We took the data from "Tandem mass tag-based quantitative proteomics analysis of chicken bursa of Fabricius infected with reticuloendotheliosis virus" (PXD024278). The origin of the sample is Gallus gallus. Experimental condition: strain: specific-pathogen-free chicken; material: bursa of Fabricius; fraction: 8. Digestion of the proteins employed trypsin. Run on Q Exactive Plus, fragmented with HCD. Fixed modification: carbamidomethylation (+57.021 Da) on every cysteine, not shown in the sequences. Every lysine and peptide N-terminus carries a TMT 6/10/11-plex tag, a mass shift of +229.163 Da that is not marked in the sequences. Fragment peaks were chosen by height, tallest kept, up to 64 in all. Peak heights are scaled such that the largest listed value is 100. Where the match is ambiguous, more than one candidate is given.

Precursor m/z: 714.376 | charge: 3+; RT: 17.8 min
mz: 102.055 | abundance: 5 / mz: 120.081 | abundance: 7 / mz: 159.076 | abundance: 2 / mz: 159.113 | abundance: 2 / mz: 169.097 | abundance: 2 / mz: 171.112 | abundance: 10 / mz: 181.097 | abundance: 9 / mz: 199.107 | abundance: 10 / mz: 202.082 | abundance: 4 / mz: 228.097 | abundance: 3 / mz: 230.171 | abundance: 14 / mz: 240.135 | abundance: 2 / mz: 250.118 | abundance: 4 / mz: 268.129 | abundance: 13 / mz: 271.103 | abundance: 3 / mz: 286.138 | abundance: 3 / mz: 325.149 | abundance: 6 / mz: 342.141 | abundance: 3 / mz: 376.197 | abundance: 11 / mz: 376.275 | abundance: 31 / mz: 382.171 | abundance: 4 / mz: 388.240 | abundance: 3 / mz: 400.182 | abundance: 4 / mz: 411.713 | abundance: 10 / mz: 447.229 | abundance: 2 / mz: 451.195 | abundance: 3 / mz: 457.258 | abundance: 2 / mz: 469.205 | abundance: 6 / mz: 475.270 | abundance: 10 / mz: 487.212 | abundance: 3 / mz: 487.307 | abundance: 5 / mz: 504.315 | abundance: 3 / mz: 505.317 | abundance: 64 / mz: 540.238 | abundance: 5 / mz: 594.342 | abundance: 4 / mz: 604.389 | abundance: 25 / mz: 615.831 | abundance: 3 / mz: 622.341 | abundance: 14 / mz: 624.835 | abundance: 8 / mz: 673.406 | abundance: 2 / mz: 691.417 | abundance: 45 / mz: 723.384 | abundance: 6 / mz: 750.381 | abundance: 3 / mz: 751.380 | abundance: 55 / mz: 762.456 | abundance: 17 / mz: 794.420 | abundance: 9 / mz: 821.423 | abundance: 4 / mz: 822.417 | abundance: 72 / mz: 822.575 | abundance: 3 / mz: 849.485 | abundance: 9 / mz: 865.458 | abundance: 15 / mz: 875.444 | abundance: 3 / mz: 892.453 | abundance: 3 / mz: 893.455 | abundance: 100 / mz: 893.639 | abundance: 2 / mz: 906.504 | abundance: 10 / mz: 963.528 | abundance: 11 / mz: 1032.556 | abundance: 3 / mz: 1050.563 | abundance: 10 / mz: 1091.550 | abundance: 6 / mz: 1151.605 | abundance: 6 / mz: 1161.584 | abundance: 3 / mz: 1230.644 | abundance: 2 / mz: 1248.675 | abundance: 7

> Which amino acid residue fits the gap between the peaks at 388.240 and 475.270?
It works out to 87.030, which fits serine (S) (residue mass 87.032).

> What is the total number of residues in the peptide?
Peptide length = 18 residues.

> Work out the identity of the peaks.
376.275: y1, 505.317: y2, 604.389: y3, 691.417: y4, 762.456: y5, 849.485: y6, 906.504: y7, 963.528: y8, 1050.563: y9, 1151.605: y10, 1248.675: y11, 624.835: y11 2+, 388.240: b2, 475.270: b3, 622.341: b4, 751.380: b5, 822.417: b6, 893.455: b7, 1091.550: b9, 487.307: y2-H2O, 673.406: y4-H2O, 1032.556: y9-H2O, 1230.644: y11-H2O, 615.831: y11-H2O 2+, 457.258: b3-H2O, 875.444: b7-H2O, 594.342: a4, 723.384: a5, 794.420: a6, 865.458: a7, 159.076: int. SA, 169.097: int. AP, 171.112: int. PT-CO, 181.097: int. PT-H2O, 199.107: int. PT, 202.082: int. SGG, 240.135: int. AAP, 268.129: int. PTS-H2O, 286.138: int. PTS, 400.182: int. PTSGG, 487.212: int. PTSGGS, 102.055: Imm-E, 120.081: Imm-F, 230.171: whole tag

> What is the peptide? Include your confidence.
GTSFEAAPTSGGSASVEK - secure, 99%

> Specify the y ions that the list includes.
y1, y2, y3, y4, y5, y6, y7, y8, y9, y10 and y11.

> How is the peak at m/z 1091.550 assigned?
The ion at m/z 1091.550 is b9, corresponding to the first 9 residues (GTSFEAAPT), charge 1+.